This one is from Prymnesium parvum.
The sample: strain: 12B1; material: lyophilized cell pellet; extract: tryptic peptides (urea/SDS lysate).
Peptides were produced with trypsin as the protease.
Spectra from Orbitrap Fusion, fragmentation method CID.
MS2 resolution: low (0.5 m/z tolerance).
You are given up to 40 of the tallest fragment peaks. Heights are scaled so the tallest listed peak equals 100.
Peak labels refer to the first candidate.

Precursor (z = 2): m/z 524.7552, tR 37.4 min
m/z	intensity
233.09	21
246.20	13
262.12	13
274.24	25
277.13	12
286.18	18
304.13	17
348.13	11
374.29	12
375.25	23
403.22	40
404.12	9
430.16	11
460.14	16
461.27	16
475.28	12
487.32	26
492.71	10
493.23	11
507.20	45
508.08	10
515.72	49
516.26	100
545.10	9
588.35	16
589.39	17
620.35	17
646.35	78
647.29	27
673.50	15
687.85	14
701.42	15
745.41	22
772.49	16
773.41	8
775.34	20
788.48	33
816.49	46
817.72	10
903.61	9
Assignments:
274.24 y2
589.39 y5
646.35 y6
745.41 y7
816.49 y8
233.09 b2
304.13 b3
403.22 b4
775.34 b8
286.18 b3-18
375.25 a4
460.14 b5 or y4
515.72 prec-18^2+
404.12 b4 isotope
647.29 y6 isotope
Suggested sequence: MTAVGEADVR - 0.99
Modified residues: none; Matched intensity: 48%; Bond coverage: 5 of 9; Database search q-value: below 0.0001; Protein match: Methyltransferase FkbM domain-containing protein (AB1Y20_006099, A0AB34J1R5); Residues: 253-262